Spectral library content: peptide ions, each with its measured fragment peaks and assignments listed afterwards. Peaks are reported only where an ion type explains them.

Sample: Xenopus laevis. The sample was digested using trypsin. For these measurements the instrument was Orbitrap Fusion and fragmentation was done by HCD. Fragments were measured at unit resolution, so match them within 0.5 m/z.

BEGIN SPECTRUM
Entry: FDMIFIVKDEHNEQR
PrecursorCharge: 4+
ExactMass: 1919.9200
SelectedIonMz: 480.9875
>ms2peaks
• 120.19 — 48 imm F
• 175.12 — 77 y(1)
• 303.19 — 15 y(2)
• 472.35 — 100 y(11)(3+)
• 528.30 — 28 y(8)(2+) or y(4)-H2O
• 546.19 — 14 y(4)
• 577.79 — 27 y(9)(2+)
• 634.41 — 23 y(10)(2+)
• 707.96 — 23 y(11)(2+)
• 927.31 — 23 y(7)
• 928.33 — 14 y(7)+i
• 1055.47 — 10 y(8)
• 1056.49 — 4 y(8)+i
• 1154.57 — 6 y(9)
• 1155.63 — 5 y(9)+i
END SPECTRUM
Certainty: confident, 99%

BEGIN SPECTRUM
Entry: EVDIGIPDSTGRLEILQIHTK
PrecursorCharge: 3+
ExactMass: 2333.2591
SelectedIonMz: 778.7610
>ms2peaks
• 129.08 — 23 y(1)-H2O
• 201.16 — 54 a(2)
• 211.14 — 16 b(2)-H2O
• 229.07 — 16 b(2)
• 248.18 — 10 y(2)
• 326.13 — 30 b(3)-H2O
• 344.10 — 28 b(3)
• 367.08 — 9 y(3)-H2O
• 385.18 — 22 y(3)
• 439.17 — 9 b(4)-H2O
• 496.19 — 26 b(5)-H2O
• 497.24 — 8 b(5)-H2O+i
• 498.28 — 9 y(4)
• 626.36 — 8 y(5)
• 748.66 — 34 y(13)(2+)
• 852.32 — 12 y(7)
• 855.43 — 57 b(16)(2+)
• 911.24 — 14 y(16)(2+)
• 939.77 — 100 y(17)(2+)
• 996.31 — 20 y(18)(2+)
• 1053.91 — 33 y(19)(2+)
END SPECTRUM
Certainty: confident, 99%

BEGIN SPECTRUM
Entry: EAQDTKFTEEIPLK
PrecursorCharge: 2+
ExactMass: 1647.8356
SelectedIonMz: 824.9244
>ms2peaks
• 129.12 — 24 y(1)-H2O
• 147.13 — 24 y(1)
• 173.06 — 6 a(2)
• 183.06 — 17 b(2)-H2O
• 260.15 — 11 y(2)
• 311.19 — 10 b(3)-H2O
• 357.23 — 100 y(3)
• 358.19 — 21 y(3)+i
• 426.20 — 6 b(4)-H2O
• 470.27 — 17 y(4)
• 471.23 — 6 y(4)+i
• 527.08 — 11 b(5)-H2O
• 545.23 — 6 b(5)
• 603.44 — 7 y(10)(2+)
• 651.79 — 6 y(11)-H2O(2+)
• 660.72 — 5 y(11)(2+)
• 802.43 — 11 b(7)-H2O
• 816.02 — 40 precursor-H2O(2+)
• 976.49 — 20 y(8)
• 977.53 — 12 y(8)+i
• 1104.67 — 8 y(9)
• 1161.51 — 5 b(10)-H2O
• 1179.46 — 15 b(10)
• 1180.57 — 6 b(10)+i
• 1205.63 — 11 y(10)
• 1206.70 — 7 y(10)+i
• 1274.49 — 7 b(11)-H2O
• 1292.62 — 14 b(11)
• 1293.68 — 9 b(11)+i
• 1302.66 — 8 y(11)-H2O
• 1320.72 — 10 y(11)
• 1321.77 — 8 y(11)+i
END SPECTRUM
Certainty: confident, 99%